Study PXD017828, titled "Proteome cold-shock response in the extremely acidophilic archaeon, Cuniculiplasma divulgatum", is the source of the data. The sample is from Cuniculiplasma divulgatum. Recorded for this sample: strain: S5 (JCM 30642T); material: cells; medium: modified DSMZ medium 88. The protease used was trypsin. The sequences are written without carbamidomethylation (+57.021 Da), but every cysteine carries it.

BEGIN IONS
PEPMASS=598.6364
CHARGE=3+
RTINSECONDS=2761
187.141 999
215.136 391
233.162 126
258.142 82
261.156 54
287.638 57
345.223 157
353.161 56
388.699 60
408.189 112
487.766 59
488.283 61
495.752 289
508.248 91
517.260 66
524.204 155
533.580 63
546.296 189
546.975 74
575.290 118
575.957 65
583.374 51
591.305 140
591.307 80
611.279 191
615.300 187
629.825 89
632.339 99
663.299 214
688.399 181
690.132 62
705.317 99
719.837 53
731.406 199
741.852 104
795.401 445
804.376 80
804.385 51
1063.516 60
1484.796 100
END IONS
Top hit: TLPGPQHGMVIGNTDEK (good)
Mods: none; Theoretical neutral mass: 1792.8778 Da; Error: +5.3 ppm; Intensity explained: 33%; Cleavages seen: 5 of 16; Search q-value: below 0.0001; Neutral mass: 1792.887 Da
What each peak is:
| m/z | ion |
|---|---|
| 187.14 | a2 |
| 215.14 | b2 |
| 258.14 | y2-H2O |
| 388.70 | y7^2 |
| 663.30 | y6 |
| 741.85 | y14^2 |
| 1063.52 | y10 |